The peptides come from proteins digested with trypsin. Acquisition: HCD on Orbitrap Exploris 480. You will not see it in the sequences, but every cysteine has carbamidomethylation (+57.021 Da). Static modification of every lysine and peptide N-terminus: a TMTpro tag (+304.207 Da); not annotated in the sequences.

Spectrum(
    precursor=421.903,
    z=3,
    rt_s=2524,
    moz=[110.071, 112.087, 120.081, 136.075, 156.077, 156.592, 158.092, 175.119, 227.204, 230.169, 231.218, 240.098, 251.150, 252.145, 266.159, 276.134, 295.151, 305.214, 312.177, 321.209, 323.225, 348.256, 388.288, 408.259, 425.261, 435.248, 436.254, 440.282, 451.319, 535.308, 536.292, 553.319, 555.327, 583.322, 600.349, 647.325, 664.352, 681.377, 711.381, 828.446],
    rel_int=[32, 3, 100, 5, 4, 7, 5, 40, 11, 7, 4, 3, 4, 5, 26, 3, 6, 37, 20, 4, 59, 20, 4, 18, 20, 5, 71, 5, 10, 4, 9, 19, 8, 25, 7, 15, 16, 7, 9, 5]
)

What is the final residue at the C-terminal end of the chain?
R (arginine).

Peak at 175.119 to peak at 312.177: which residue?
The residue matching the gap of 137.058 is histidine (H), residue mass 137.059.

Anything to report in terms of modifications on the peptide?
No.

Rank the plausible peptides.
1) MFQQIHR, probability 0.99

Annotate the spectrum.
175.119	y1
312.177	y2
156.592	y2^2
425.261	y3
553.319	y4
681.377	y5
828.446	y6
436.254	b1
583.322	b2
711.381	b3
158.092	y1-NH3
295.151	y2-NH3
535.308	y4-H2O
536.292	y4-NH3
664.352	y5-NH3
408.259	a1
555.327	a2
251.150	int(IH)
276.134	int(FQ)
110.071	Imm-H
112.087	Imm-R-NH3
120.081	Imm-F
305.214	whole tag

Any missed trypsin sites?
The peptide contains none.

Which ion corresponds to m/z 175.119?
The peak at m/z 175.119 belongs to y1, i.e. the last residue (R), charge 1+.

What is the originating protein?
Vinexin (SORBS3, O60504), residues 150 to 156.